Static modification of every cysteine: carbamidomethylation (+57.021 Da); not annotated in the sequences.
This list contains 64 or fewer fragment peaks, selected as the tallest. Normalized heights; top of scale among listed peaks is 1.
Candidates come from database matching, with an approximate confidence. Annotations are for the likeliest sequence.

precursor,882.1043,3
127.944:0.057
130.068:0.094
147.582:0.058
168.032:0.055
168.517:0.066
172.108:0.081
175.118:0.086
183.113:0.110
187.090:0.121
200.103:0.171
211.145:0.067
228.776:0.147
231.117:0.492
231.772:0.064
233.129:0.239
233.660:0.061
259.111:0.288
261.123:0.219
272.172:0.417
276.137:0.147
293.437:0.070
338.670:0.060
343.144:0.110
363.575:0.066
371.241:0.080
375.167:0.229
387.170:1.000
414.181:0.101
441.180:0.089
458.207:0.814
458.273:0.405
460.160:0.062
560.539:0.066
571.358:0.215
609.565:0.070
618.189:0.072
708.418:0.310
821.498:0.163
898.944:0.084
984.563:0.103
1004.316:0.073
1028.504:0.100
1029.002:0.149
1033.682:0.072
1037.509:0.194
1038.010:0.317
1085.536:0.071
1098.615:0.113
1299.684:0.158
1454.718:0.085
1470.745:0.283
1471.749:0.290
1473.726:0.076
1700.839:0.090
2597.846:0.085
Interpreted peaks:
175.118 → y1
272.172 → y2
371.241 → y3
458.273 → y4
571.358 → y5
708.418 → y6
821.498 → y7
984.563 → y8
1098.615 → y9
1299.684 → y11
1470.745 → y13
1037.509 → y18^2+
259.111 → b2
387.170 → b3
458.207 → b4
898.944 → y16-NH3^2+
1029.002 → y18-NH3^2+
1085.536 → y19-NH3^2+
441.180 → b4-NH3
231.117 → a2
172.108 → internal-QA-CO
200.103 → internal-QA
211.145 → internal-LP
233.129 → internal-PY-CO
261.123 → internal-PY
375.167 → internal-PYN
1038.010 → y18^2+ isotope
1471.749 → y13 isotope
Leading candidate: (+26.02)-TMQALPYNTQGNSNNYLHLSVPR
How sure: high
Alternatives: none
Mods: an acetaldehyde adduct on the N-terminus
Backbone bonds with an ion: 15 of 22
Protein match: Complement C3 (C3, Q2UVX4)
Protein positions: 438-460
Measured neutral mass: 2643.291 Da
Order taken from the database: T1-M2, P6-Q10, G11-N12, S13-N14

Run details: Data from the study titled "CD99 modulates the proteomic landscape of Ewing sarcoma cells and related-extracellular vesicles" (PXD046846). The sample under study is from Homo sapiens. Vesicles precipitated from 24 h conditioned medium (vesicle-depleted serum) with ExoQuick-TC, desalted, RIPA lysis, acetone precipitation, reduction/alkylation, trypsin digestion; C18 UHPLC, Q Exactive Plus, positive mode, data-dependent top 10 HCD, label-free MaxQuant quantification. The sample: strain: TC-71; material: extracellular vesicles from cell culture medium; health: Ewing sarcoma; medium: IMDM with 10% vesicle-depleted fetal bovine serum; time: 24 h conditioning; extract: RIPA lysate, tryptic digest. Proteolytic enzyme: trypsin.